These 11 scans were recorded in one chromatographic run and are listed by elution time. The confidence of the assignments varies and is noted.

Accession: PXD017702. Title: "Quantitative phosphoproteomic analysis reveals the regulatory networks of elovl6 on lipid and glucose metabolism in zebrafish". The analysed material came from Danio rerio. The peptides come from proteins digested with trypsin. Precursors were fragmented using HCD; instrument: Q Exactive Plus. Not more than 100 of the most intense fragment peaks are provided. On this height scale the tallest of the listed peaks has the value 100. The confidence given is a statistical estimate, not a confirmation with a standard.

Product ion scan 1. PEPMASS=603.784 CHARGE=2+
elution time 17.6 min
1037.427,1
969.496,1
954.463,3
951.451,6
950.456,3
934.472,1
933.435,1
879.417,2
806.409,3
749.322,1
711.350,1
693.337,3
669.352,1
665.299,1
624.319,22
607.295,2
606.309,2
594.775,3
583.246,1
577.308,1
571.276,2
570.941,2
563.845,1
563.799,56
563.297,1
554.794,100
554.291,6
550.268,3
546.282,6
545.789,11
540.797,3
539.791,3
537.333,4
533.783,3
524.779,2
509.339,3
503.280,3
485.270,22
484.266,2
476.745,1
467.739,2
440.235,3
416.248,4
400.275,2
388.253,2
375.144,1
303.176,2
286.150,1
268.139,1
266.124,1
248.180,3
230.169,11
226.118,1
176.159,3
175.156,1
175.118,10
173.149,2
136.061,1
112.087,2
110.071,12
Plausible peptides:
1) (tmt)-WS(ph)PSHQR	0.99
Elemental formula: C47[13C]4H77N15[15N]O16P; Observed mass: 1205.553 Da
Ions assigned:
110.071	imm(H)
112.087	imm(R-17)
175.118	y1
230.169	intact tag
266.124	HQ internal
286.150	y2-17
303.176	y2
388.253	a1
416.248	b1
440.235	y3
467.739	b6-98(2+)
485.270	b2-98
554.794	precursor-98(2+)
583.246	b2
594.775	precursor-18(2+)
606.309	y5-18
607.295	y5-17
624.319	y5
669.352	b4-98
693.337	y6-98
749.322	b4-18
806.409	b5-98
934.472	b6-98

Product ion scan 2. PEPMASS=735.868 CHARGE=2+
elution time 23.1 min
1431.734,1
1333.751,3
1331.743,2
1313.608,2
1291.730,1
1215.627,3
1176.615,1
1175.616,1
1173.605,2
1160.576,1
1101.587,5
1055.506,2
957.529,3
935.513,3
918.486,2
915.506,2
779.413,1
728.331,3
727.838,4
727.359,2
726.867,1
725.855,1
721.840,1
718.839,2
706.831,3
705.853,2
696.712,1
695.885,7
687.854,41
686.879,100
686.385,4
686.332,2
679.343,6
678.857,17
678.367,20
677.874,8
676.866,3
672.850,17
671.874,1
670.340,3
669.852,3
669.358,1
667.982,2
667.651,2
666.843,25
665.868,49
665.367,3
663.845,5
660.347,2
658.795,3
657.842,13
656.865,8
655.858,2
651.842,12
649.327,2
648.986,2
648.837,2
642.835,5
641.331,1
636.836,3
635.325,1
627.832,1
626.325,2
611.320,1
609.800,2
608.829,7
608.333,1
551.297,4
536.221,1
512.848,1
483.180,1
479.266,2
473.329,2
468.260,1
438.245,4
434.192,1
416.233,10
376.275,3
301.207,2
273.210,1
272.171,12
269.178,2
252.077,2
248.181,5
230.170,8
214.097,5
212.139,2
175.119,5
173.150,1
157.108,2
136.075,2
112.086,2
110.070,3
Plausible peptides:
1) (tmt)-ADYSLRPS(ph)PR	0.99
Elemental formula: C58[13C]4H101N17[15N]O21P; Observed mass: 1469.721 Da
Ions assigned:
112.086	imm(R-17)
136.075	imm(Y)
157.108	y1-18
175.119	y1
230.170	intact tag
272.171	y2
273.210	a1
301.207	b1
416.233	b2
438.245	y4-98
468.260	b6(2+)
479.266	y8-98(2+)
536.221	y4
551.297	a3
686.879	precursor-98(2+)
726.867	precursor-18(2+)
727.359	precursor-17(2+)
779.413	b5
918.486	b6-17
935.513	b6
957.529	y8-98
1055.506	y8
1101.587	b8-98

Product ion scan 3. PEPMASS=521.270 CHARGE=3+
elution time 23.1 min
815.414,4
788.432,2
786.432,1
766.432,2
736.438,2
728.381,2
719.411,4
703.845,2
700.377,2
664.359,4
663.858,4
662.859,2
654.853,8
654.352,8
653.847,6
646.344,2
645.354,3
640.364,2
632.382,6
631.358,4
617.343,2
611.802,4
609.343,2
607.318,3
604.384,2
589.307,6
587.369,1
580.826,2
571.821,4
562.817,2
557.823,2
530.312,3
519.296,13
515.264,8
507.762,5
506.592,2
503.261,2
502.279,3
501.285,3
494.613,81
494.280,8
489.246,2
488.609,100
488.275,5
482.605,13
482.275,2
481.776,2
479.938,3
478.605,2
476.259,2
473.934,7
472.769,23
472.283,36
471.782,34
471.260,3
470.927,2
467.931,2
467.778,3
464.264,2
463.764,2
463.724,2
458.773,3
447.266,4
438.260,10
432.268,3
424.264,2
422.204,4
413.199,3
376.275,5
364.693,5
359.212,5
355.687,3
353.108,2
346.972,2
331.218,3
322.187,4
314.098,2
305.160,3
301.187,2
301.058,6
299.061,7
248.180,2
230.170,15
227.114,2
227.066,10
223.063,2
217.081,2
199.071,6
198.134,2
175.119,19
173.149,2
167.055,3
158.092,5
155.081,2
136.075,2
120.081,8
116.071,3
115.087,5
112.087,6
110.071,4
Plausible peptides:
1) (tmt)-TTSLSRS(ph)PTFR	0.95
Elemental formula: C61[13C]4H110N18[15N]O23P; Observed mass: 1560.788 Da
Ions assigned:
112.087	imm(R-17)
120.081	imm(F)
158.092	y1-17
175.119	y1
230.170	intact tag
305.160	y2-17
322.187	y2
331.218	b1
432.268	b2
438.260	b6(2+)
472.769	b7-98(2+)
488.609	precursor-98(3+)
501.285	b3-18
502.279	y4-18
503.261	y4-17
515.264	precursor-18(3+)
519.296	b3
571.821	b9-98(2+)
589.307	y5-98
604.384	a4
611.802	b9-18(2+)
632.382	b4
645.354	b10-98(2+)
719.411	b5

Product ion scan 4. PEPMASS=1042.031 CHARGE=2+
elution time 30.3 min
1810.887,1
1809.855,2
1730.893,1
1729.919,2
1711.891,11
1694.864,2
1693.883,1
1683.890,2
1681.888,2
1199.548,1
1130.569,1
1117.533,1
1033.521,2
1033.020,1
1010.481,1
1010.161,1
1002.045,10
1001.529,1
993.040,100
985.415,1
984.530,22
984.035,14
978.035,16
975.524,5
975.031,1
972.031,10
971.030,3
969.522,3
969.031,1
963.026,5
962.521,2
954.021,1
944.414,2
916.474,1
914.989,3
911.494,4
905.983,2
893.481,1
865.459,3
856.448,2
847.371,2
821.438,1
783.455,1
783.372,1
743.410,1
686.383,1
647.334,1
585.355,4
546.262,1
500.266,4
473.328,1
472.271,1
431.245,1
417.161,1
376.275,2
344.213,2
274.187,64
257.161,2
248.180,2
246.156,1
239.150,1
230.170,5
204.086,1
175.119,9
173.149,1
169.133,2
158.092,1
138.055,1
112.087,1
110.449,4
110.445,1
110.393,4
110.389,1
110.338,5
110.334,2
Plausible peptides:
1) (tmt)-NSS(ph)FTAVRPQPVTDVR	0.95
Elemental formula: C84[13C]4H145N25[15N]O30P; Observed mass: 2082.047 Da
Ions assigned:
112.087	imm(R-17)
158.092	y1-17
175.119	y1
230.170	intact tag
257.161	y2-17
274.187	y2
344.213	b1
431.245	b2
500.266	b3-98
647.334	b4-98
686.383	y6
743.410	y13(2+)
821.438	y15-98(2+)
856.448	b14-98(2+)
893.481	y8-18
905.983	b15-98(2+)
911.494	y8
993.040	precursor-98(2+)
1033.020	precursor-18(2+)
1033.521	precursor-17(2+)
1711.891	b14-98
1809.855	b14

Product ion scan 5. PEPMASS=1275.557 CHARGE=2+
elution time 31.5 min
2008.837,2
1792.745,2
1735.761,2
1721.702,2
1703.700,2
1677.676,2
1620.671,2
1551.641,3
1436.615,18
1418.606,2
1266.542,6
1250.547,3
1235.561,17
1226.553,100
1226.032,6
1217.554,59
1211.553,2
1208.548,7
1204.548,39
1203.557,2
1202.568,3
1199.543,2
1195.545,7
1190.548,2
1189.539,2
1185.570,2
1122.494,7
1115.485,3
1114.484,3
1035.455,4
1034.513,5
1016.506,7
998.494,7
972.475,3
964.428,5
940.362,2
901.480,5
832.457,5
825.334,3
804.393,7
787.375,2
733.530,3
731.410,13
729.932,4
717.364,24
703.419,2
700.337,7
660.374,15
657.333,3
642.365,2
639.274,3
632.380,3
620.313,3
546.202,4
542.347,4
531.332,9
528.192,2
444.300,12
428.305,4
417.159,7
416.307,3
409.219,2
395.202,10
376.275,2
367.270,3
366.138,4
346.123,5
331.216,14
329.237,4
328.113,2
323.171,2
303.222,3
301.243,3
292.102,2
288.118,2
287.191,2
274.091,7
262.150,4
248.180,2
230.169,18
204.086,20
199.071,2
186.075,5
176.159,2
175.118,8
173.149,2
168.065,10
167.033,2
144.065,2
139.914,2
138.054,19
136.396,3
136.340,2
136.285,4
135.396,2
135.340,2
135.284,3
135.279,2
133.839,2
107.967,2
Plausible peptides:
1) (tmt)-TLSEATS(ph)DGEQSAC(cam)SPPNFSR	0.99
Elemental formula: C98[13C]4H162N28[15N]O43PS; Observed mass: 2549.099 Da
Ions assigned:
175.118	y1
230.169	intact tag
262.150	y2
288.118	SEA internal
303.222	a1
331.216	b1
409.219	y3
416.307	a2
444.300	b2
531.332	b3
620.313	y5
632.380	a4
642.365	b4-18
660.374	b4
700.337	y6-17
703.419	a5
717.364	y6
731.410	b5
787.375	y7-17
804.393	y7
832.457	b6
901.480	b7-98
964.428	y8
1016.506	b8-98
1035.455	y9
1114.484	b8
1115.485	b8+i
1122.494	y10
1202.568	b10-98
1226.553	precursor-98(2+)
1250.547	y11
1266.542	precursor-18(2+)
1418.606	y13-18
1436.615	y13
1551.641	y14
1620.671	y15-98
1721.702	y16-98
1735.761	b15-98
1792.745	y17-98
2008.837	y19-98

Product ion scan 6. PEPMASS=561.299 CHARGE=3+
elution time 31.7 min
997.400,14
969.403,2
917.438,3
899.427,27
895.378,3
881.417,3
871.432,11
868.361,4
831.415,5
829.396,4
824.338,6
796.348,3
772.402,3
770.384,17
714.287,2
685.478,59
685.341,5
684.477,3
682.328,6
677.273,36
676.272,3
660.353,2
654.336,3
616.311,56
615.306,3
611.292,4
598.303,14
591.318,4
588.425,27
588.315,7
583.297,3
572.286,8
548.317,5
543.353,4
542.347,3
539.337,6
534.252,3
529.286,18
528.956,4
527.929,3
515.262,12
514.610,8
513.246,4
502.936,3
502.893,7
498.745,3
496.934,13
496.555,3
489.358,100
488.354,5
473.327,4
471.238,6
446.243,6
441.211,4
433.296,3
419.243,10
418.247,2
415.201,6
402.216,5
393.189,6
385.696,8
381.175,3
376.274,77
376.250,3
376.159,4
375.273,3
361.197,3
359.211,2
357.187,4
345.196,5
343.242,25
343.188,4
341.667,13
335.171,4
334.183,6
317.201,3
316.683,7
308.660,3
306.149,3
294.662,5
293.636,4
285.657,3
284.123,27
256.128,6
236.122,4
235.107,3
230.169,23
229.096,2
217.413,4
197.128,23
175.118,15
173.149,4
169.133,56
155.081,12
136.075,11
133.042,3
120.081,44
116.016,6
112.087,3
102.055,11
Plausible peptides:
1) (tmt)-SES(ph)TPGEPVLK(tmt)	0.70
2) (tmt)-SEST(ph)PGEPVLK(tmt)	0.30
The peaks do not settle the modification site.
Observed mass: 1680.875 Da
Ions assigned for the first candidate:
102.055	imm(E)
155.081	PG internal
169.133	PV-28 internal
197.128	PV internal
230.169	intact tag
256.128	TPG internal
284.123	PGE internal
317.201	b1
343.242	y4(2+)
376.274	y1
381.175	PGEP internal
418.247	a2
446.243	b2
489.358	y2
515.262	b3-98
588.425	y3
616.311	b4-98
685.478	y4
714.287	b4
770.384	b6-98
868.361	b6
899.427	b7-98
969.403	a7
997.400	b7

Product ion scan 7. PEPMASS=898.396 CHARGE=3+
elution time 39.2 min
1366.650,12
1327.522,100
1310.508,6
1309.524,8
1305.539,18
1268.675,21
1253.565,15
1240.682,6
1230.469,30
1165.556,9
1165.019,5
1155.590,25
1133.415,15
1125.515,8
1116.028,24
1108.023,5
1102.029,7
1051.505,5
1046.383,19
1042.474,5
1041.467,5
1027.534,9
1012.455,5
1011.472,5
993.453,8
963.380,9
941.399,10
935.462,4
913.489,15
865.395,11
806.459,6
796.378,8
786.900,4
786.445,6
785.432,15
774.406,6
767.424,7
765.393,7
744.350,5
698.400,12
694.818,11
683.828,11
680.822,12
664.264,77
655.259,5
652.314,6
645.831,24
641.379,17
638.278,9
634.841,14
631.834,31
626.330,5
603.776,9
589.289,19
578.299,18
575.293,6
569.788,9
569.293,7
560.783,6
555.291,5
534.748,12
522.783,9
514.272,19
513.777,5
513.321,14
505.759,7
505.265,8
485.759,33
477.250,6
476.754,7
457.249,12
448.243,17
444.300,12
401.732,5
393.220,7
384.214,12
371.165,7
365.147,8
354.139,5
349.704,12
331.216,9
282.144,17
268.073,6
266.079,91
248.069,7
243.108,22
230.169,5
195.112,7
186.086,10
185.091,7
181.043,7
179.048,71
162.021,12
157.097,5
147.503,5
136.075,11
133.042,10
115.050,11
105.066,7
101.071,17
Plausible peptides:
1) (tmt)-GSDYIY(ph)SYQTPPAS(ph)PSNTLSR	0.35
2) (tmt)-GSDYIYS(ph)YQTPPAS(ph)PSNTLSR	0.30
3) (tmt)-GSDYIYSYQT(ph)PPAS(ph)PSNTLSR	0.10
4) anything else	0.25
The peaks do not settle the modification site.
Observed mass: 2692.166 Da
Ions assigned for the first candidate:
101.071	imm(Q)
136.075	imm(Y)
230.169	intact tag
603.776	y11(2+)
652.314	b4
765.393	b5
774.406	y7
941.399	y8
1012.455	y9

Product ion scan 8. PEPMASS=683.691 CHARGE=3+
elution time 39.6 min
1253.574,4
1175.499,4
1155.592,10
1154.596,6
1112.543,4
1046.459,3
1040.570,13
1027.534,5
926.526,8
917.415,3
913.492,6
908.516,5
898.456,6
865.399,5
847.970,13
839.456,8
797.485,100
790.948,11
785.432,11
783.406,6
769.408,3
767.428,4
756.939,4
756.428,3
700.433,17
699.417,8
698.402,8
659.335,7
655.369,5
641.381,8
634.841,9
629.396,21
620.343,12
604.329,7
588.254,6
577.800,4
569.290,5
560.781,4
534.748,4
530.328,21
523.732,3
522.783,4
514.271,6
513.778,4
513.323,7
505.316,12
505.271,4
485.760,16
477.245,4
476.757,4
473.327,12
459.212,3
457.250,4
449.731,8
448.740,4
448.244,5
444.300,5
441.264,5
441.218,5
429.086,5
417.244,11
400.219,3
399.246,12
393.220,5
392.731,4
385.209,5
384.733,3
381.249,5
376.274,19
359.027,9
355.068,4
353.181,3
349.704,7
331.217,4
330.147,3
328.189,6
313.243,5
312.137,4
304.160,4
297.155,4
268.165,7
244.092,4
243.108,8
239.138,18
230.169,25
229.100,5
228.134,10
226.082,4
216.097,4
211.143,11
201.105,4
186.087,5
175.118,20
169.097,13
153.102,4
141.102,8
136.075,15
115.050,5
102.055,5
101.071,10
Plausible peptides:
1) (ac)-TLNS(ph)NK(tmt)NEPAVILER	0.98
Elemental formula: C82[13C]4H147N23[15N]O31P; Observed mass: 2048.051 Da
Ions assigned:
102.055	imm(E)
175.118	y1
230.169	intact tag
239.138	b2-18
268.165	PAV internal
304.160	y2
353.181	b3-18
381.249	PAVI internal
399.246	y7(2+)
400.219	y3-17
417.244	y3
530.328	y4
577.800	b8-98(2+)
629.396	y5
698.402	K(tmt)NEP internal
699.417	y10(2+)
700.433	y6
790.948	y12-98(2+)
797.485	y7
847.970	y13-98(2+)
908.516	y8-18
926.526	y8
1040.570	y9
1154.596	b8-98

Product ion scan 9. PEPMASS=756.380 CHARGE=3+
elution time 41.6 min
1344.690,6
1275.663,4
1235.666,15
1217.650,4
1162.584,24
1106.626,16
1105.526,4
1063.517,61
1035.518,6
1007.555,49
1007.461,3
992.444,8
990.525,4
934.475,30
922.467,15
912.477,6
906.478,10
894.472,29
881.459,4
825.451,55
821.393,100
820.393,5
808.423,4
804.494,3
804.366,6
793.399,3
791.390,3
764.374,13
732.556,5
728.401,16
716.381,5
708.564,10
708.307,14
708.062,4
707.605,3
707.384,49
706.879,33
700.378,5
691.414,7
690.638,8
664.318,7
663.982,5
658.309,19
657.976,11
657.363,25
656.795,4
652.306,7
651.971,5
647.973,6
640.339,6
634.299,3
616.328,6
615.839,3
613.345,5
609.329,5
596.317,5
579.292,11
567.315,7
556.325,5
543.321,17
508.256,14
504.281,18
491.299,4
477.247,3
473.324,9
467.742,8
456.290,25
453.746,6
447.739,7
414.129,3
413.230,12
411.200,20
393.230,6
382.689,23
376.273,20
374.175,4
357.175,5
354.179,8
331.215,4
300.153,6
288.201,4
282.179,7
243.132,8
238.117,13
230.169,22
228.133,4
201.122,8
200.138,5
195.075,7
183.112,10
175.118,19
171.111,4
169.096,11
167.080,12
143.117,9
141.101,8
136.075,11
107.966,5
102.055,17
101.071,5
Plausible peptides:
1) (tmt)-YDAQGGIEVIS(ph)PANSPALR	0.99
Elemental formula: C93[13C]4H157N25[15N]O34P; Observed mass: 2266.118 Da
Ions assigned:
101.071	imm(Q)
102.055	imm(E)
136.075	imm(Y)
141.101	PA-28 internal
143.117	GI-28 internal
169.096	PA internal
171.111	GI internal
175.118	y1
228.133	GGI internal
230.169	intact tag
243.132	IE internal
282.179	PAL internal
288.201	y2
300.153	GIE internal
357.175	GGIE internal
393.230	b1
413.230	y8(2+)
447.739	y9-98(2+)
456.290	y4
504.281	y10-98(2+)
508.256	b2
543.321	y5
579.292	b3
640.339	y6-17
657.363	y6
728.401	y7
764.374	b5
793.399	a6
804.366	b6-17
808.423	y8-17
821.393	b6
825.451	y8
894.472	y9-98
906.478	a7
934.475	b7
992.444	y9
1007.555	y10-98
1035.518	a8
1063.517	b8
1105.526	y10
1106.626	y11-98
1162.584	b9
1235.666	y12-98
1275.663	b10
1344.690	b11-98

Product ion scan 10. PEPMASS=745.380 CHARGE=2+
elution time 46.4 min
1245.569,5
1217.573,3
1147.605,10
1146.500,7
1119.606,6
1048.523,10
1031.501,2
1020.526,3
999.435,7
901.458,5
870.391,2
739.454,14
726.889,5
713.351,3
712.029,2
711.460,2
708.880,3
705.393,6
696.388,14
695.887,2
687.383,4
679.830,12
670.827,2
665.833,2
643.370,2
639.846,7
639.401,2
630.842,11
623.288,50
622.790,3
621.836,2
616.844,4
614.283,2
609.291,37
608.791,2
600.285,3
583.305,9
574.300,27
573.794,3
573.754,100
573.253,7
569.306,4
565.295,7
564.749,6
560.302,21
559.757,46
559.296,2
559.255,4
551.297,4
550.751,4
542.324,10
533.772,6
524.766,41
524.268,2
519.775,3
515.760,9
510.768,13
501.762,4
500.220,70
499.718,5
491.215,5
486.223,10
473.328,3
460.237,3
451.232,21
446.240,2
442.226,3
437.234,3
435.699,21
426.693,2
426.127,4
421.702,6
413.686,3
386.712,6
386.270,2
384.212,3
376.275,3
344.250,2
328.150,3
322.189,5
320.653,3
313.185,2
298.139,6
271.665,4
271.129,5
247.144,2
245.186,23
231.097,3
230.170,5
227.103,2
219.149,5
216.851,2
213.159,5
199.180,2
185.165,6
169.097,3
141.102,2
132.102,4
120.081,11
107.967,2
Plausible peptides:
1) (tmt)-RSS(ph)TEEFVLL	0.55
2) (tmt)-RS(ph)STEEFVLL	0.45
The peaks do not settle the modification site.
Observed mass: 1488.745 Da
Ions assigned for the first candidate:
120.081	imm(F)
132.102	y1
185.165	VL-28 internal
213.159	VL internal
219.149	FV-28 internal
230.170	intact tag
231.097	TE internal
245.186	y2
247.144	FV internal
344.250	y3
386.270	b1
386.712	b5-98(2+)
426.693	b5-18(2+)
435.699	b5(2+)
451.232	b6-98(2+)
491.215	b6-18(2+)
500.220	b6(2+)
524.766	b7-98(2+)
542.324	b3-98
564.749	b7-18(2+)
573.754	b7(2+)
574.300	b8-98(2+)
614.283	b8-18(2+)
623.288	b8(2+)
630.842	b9-98(2+)
643.370	b4-98
670.827	b9-18(2+)
679.830	b9(2+)
696.388	precursor-98(2+)
870.391	b5
901.458	b6-98
999.435	b6
1048.523	b7-98
1146.500	b7
1217.573	a8
1245.569	b8

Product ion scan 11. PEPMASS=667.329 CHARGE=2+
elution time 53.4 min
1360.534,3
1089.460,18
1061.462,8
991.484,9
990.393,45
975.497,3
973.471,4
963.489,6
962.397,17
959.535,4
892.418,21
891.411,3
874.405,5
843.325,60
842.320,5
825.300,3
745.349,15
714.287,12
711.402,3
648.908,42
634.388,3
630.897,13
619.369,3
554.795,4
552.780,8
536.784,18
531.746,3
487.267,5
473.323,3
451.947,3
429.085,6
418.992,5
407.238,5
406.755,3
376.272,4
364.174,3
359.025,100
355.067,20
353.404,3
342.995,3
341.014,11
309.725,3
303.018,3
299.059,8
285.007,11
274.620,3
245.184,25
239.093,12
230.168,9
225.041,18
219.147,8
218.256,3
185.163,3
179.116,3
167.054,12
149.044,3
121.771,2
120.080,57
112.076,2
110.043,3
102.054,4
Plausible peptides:
1) (tmt)-SS(ph)TEEFVLL	0.50
2) (tmt)-SST(ph)EEFVLL	0.35
3) (tmt)-S(ph)STEEFVLL	0.15
The peaks do not settle the modification site.
Observed mass: 1332.643 Da
Ions assigned for the first candidate:
102.054	imm(E)
120.080	imm(F)
230.168	intact tag
245.184	y2
487.267	b3-98
714.287	b4
745.349	b5-98
843.325	b5
892.418	b6-98
962.397	a6
990.393	b6
991.484	b7-98
1061.462	a7
1089.460	b7